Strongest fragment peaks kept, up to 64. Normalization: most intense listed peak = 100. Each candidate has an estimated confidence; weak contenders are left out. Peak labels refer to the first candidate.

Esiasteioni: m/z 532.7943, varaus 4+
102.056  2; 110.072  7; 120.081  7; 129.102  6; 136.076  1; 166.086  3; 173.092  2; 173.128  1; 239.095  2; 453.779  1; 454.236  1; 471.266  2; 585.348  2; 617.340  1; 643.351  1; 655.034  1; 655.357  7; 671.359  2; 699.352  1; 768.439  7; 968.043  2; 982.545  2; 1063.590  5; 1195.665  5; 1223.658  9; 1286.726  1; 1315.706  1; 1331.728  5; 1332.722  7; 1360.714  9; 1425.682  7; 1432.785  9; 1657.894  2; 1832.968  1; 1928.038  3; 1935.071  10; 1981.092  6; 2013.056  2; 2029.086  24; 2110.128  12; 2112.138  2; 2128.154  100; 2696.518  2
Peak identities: 166.09 y1+ +F, 655.36 y5+, 768.44 y6+ +L, 1331.73 y11+, 1432.79 y12+ +T, 1657.89 y14+ +PQ, 1928.04 y16+ +RN, 643.35 y16+++, 2029.09 y17+ +T, 471.27 b4+, 1223.66 b11+, 1360.71 b12+ +H, 617.34 b16+++, 655.03 b17+++ +I, 1832.97 b16-NH3+, 173.13 a2+, 1195.67 a11+, 1332.72 a12+, 2128.15 p+, 110.07 imm(H), 120.08 imm(F), 136.08 imm(Y)
Best candidate: VTRNPQTARQAHLYRGIF (confidence 99%)
Mods: none; Error: +1.5 ppm; Cleavages seen: 10 of 17; Order taken from the database: R3-N4, P5-Q6, A8-A11, Y14-G16

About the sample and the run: Organism(s): Mus musculus. No enzymatic digestion preceded the measurement of these peptides. These spectra were measured on Q Exactive.